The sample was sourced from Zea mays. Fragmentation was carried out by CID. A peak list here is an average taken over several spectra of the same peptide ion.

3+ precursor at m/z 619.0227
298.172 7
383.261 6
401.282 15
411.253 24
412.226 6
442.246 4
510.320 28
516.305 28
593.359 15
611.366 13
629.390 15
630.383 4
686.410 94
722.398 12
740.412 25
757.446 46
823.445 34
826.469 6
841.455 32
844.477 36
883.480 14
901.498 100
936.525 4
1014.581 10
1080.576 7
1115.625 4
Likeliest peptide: PTVLVTETLGSAGLDLLR
Probability correct: 99%
Modifications: none
Monoisotopic mass: 1854.0462 Da
Matched intensity: 99%
Labelled peaks: 298.172 is b_3+; 383.261 is a_4+; 401.282 is y_3+; 411.253 is b_4+; 442.246 is y_9-H2O++; 510.320 is b_5+; 516.305 is y_4+; 593.359 is b_6-H2O+; 611.366 is b_6+; 629.390 is y_5+; 630.383 is y_5+ 13C; 686.410 is y_6+; 722.398 is b_7-H2O+; 740.412 is b_7+; 757.446 is y_7+; 823.445 is b_8-H2O+; 826.469 is y_8-H2O+; 841.455 is b_8+; 844.477 is y_8+; 883.480 is y_9-H2O+; 901.498 is y_9+; 936.525 is b_9-H2O+; 1014.581 is y_10+; 1080.576 is b_11-H2O+; 1115.625 is y_11+